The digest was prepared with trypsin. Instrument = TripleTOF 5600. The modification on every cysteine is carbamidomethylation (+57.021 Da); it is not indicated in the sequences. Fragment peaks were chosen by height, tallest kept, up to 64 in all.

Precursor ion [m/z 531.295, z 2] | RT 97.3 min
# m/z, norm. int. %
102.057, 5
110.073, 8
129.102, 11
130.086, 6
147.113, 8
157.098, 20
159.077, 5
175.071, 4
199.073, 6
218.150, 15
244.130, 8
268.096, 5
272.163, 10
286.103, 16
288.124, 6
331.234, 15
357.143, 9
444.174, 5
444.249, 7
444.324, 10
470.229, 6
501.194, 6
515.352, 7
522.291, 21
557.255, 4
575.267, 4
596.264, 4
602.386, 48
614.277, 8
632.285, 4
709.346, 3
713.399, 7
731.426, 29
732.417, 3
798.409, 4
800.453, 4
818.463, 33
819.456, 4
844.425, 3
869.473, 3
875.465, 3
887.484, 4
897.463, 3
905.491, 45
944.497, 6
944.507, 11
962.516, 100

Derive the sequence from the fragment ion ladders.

The neutral mass calculated from the precursor m/z 531.295 and charge 2+ is 1060.575 Da.

Start at 19.018 (water plus a proton) and follow the y series from the C-terminus:
y1 147.113: +128.095 = K
y2 218.150: +71.037 = A
y3 331.234: +113.084 = L/I
y4 444.324: +113.090 = L/I
y5 515.352: +71.028 = A
y6 602.386: +87.034 = S
y7 731.426: +129.040 = E
y8 818.463: +87.037 = S
y9 905.491: +87.028 = S
y10 962.516: +57.025 = G
Interval from the last y ion to the full peptide (MH+): 99.07 = V

The b series goes from the N-terminus, and its starting value is a proton (1.007):
b? 157.098: +156.091 = a gap, perhaps R, or G + V
b? 244.130: +87.032 = S
b? 844.425: +600.295 = an unread stretch
From the final b ion to the whole peptide (MH+ minus water): 199.15 = a gap, perhaps A + K

We match the spectrum to VGSSESALLAK, calculated mass 1060.576 Da. The masses do not tell L from I, so that choice is not read from the ladders.

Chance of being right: 0.99
Assignments: y1 = 147.113; y2 = 218.150; y3 = 331.234; y4 = 444.324; y5 = 515.352; y6 = 602.386; y7 = 731.426; y8 = 818.463; y9 = 905.491; y10 = 962.516; b2 = 157.098; b3 = 244.130; b9 = 844.425; y1-17 = 130.086; y8-18 = 800.453; y9-18 = 887.484; y9-18^2 = 444.249; y10-18 = 944.507; b10-18 = 897.463; a2 = 129.102; parent-18^2 = 522.291; internal SA = 159.077; internal SS = 175.071; internal SAL = 272.163